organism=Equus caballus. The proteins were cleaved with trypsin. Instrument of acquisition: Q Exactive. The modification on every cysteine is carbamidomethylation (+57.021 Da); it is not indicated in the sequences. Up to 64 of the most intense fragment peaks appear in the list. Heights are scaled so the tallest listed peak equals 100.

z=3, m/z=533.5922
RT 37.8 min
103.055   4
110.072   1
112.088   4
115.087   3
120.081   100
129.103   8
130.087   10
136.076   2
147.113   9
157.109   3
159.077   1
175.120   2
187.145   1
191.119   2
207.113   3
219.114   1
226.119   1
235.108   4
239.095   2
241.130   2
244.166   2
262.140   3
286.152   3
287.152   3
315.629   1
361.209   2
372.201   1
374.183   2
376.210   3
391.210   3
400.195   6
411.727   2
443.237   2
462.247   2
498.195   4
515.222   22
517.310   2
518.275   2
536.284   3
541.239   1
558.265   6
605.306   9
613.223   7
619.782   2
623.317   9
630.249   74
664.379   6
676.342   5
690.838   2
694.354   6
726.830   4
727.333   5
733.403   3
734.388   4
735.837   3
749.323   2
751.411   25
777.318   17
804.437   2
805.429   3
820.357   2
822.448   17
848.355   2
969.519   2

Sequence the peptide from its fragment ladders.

Precursor m/z 533.5922 at 3+ works out to 1597.755 Da neutral mass.

y series | from C-terminus | start H2O + H+ (19.018):
y1 147.113: +128.095 = K
y2 262.140: +115.027 = D
y3 361.209: +99.069 = V
y4 517.310: +156.101 = R
y5 664.379: +147.069 = F
y6 751.411: +87.032 = S
y7 822.448: +71.037 = A
y8 969.519: +147.071 = F
Gap between the last y ion and the whole peptide (MH+): 629.24 = an unread stretch

Take a proton (1.007) as the start and read the b series from the N-terminus:
b2 286.152: +285.145 = a gap, perhaps E + R, or V + W
b3 400.195: +114.043 = N
b4 515.222: +115.027 = D
b5 630.249: +115.027 = D
b6 777.318: +147.069 = F
b7 848.355: +71.037 = A

Combined: <gap 285.145>NDDFASFRVDK. These steps give only the mass of each gap.

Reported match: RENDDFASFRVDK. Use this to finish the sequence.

285.145: RE, 285.144 by calculation
Peptide mass: 1597.748 Da (calculated).

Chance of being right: 99%
Marked peaks: 112.09 [imm. R-NH3] | 120.08 [imm. F] | 129.10 [y1-H2O] | 130.09 [y1-NH3] | 147.11 [y1] | 159.08 [AS internal] | 191.12 [FA-CO internal] | 207.11 [SF-CO internal] | 219.11 [FA internal] | 235.11 [SF internal] | 262.14 [y2] | 286.15 [b2] | 315.63 [b5²⁺] | 361.21 [y3] | 372.20 [a3] | 376.21 [y6²⁺] | 391.21 [SFR internal] | 400.20 [b3] | 411.73 [y7²⁺] | 462.25 [ASFR internal] | 498.20 [b4-NH3] | 515.22 [b4] | 517.31 [y4] | 518.28 [FRVD internal] | 613.22 [b5-NH3] | 619.78 [b10²⁺] | 630.25 [b5] | 664.38 [y5] | 726.83 [b12²⁺] | 727.33 [b12²⁺ 13C] | 733.40 [y6-H2O] | 734.39 [y6-NH3] | 749.32 [a6] | 751.41 [y6] | 777.32 [b6] | 804.44 [y7-H2O] | 805.43 [y7-NH3] | 820.36 [a7] | 822.45 [y7] | 848.36 [b7] | 969.52 [y8]